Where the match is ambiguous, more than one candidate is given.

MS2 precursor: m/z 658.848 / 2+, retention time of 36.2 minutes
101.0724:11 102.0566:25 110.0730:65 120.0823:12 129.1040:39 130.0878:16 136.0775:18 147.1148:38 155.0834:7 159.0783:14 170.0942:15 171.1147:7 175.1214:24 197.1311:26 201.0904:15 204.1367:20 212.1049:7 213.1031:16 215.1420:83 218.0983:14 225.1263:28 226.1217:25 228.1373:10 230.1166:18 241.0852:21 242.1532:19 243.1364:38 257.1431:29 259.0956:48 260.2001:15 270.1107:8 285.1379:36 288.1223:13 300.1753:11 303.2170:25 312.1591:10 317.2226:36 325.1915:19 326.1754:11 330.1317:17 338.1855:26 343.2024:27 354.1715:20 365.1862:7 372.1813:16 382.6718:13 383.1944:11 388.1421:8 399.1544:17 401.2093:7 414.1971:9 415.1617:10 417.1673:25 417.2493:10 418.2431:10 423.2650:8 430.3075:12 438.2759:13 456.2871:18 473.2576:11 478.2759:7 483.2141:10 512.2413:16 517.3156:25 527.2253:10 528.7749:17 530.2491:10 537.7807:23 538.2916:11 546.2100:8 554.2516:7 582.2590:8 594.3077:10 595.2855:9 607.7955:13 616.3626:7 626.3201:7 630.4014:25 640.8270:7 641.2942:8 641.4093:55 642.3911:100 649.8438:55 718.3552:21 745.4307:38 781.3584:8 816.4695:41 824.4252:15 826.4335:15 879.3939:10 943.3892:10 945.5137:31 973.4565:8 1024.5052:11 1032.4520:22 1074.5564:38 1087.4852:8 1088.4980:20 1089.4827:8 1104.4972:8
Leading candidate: ELEEADIVDRK
Probability: 99%
PTMs: none; Formula: C55H93N15O22; Theoretical neutral mass: 1315.6620 Da; From protein: Helix-turn-helix transcriptional regulator (KII88_04800, A0AB35FZV4); Species: Leuconostoc gelidum; Order not shown by the fragments: E1-L2
Fragment ions:
a2	215.1420
precursor-H2O^2	649.8438
y7	816.4695
y1-H2O	129.1040
b2	243.1364
y6	745.4307
y9	1074.5564
y1	147.1148
y8	945.5137
b2-H2O	225.1263
y5	630.4014
y2	303.2170
y4	517.3156
a1	102.0566
y9^2	537.7807
b3-H2O	354.1715
y9-H2O^2	528.7749
internal EEA	330.1317
b3	372.1813
y1-NH3	130.0878
y8^2	473.2576
y3	418.2431
b4-H2O	483.2141
b5-H2O	554.2516
Probably mixed in: AGVDM[+15.9949]SQADYLK, 2+, precursor 657.31. Ions: b3 228.1373, y2 260.2001, y3 423.2650, y4 538.2916, y7 824.4252

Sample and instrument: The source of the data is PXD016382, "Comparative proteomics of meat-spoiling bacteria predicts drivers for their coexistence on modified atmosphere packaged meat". Sample details: material: bacterial cells; medium: meat simulation medium; time: exponential growth phase. Peptides were generated by digestion with trypsin. Acquisition details: instrument Q Exactive HF-X, fragmentation HCD.